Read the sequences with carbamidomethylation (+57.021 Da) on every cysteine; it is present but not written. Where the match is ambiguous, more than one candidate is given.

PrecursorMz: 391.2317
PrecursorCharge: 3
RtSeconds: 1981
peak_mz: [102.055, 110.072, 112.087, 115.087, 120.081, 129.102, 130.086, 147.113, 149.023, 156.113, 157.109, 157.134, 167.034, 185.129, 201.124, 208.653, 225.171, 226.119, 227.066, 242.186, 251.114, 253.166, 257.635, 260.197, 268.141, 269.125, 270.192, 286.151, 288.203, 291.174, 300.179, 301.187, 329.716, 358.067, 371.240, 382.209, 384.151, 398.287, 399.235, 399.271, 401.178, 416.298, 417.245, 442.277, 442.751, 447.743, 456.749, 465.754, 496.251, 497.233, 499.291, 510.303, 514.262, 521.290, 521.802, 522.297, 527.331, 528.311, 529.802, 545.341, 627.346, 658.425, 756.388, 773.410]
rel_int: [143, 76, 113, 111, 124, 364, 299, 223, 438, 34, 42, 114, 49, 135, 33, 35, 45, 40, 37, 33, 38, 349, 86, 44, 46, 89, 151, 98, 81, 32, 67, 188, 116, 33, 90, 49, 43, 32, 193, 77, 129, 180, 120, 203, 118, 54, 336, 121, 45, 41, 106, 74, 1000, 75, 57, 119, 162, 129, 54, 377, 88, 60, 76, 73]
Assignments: [(147.113, "y1"), (260.197, "y2"), (416.298, "y3"), (208.653, "y3^2+"), (545.341, "y4"), (658.425, "y5"), (329.716, "y5^2+"), (529.802, "y8^2+"), (270.192, "b2"), (399.235, "b3"), (514.262, "b4"), (257.635, "b4^2+"), (627.346, "b5"), (756.388, "b6"), (456.749, "b7^2+"), (129.102, "y1-H2O"), (130.086, "y1-NH3"), (242.186, "y2-H2O"), (398.287, "y3-H2O"), (399.271, "y3-NH3"), (527.331, "y4-H2O"), (528.311, "y4-NH3"), (442.751, "y7-H2O^2+"), (521.290, "y8-NH3^2+"), (253.166, "b2-NH3"), (382.209, "b3-NH3"), (496.251, "b4-H2O"), (497.233, "b4-NH3"), (447.743, "b7-H2O^2+"), (371.240, "a3"), (268.141, "RE-H2O internal"), (286.151, "RE internal"), (401.178, "RED internal"), (102.055, "imm(E)"), (112.087, "imm(R-NH3)")]
Sequence: LREDLERLK
Confidence: 99%
PTMs: none
Monoisotopic mass: 1170.6721 Da
Error: +1.0 ppm
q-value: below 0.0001
Neutral mass: 1170.673 Da
Residues the ladder does not order: none

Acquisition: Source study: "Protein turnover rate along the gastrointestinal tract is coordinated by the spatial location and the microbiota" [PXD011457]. The sample analysed here came from Mus musculus. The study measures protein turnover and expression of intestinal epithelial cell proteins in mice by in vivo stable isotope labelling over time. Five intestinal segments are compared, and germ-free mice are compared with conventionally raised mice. Conditions of this sample: fraction: SAX fraction pH 11. The peptides come from proteins digested with trypsin. Ion dissociation was performed by HCD.